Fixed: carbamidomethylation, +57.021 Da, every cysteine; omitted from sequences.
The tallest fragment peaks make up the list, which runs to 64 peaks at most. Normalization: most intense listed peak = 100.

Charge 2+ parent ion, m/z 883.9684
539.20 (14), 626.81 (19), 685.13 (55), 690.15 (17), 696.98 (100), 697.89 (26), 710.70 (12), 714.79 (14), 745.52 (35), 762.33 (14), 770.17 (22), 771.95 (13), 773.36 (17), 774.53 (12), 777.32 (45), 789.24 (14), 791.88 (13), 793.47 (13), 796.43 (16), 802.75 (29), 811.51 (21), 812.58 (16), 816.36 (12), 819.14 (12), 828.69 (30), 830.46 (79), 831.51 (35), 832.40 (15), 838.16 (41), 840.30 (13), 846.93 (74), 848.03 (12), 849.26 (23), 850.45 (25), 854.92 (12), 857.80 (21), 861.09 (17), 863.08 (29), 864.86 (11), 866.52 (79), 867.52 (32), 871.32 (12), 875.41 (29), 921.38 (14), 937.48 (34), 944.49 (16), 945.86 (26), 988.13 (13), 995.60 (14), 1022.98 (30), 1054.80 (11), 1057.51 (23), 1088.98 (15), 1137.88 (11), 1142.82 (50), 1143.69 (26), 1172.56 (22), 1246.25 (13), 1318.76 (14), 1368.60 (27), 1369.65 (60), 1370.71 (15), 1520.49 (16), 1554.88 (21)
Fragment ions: 773.36 (y(7)), 830.46 (y(8)), 1057.51 (y(10)), 1172.56 (y(11)), 1368.60 (y(13)), 685.13 (y(13)^2), 1554.88 (y(15)), 937.48 (b(9)), 1318.76 (b(13)), 831.51 (y(8) M+1)
Candidate: VLGEPVDNLGPVQNSTK
Reliability: 0.80
Also possible: none
Observed mass: 1765.922 Da

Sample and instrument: The specimen is from Ceratopteris richardii. Recorded for this sample: run type: fraction series; material: frond extract; extract: native extract, size exclusion chromatography. The protein sample was treated with trypsin for digestion. Spectra were acquired on Orbitrap Fusion. Fragments were measured at unit resolution, so match them within 0.5 m/z.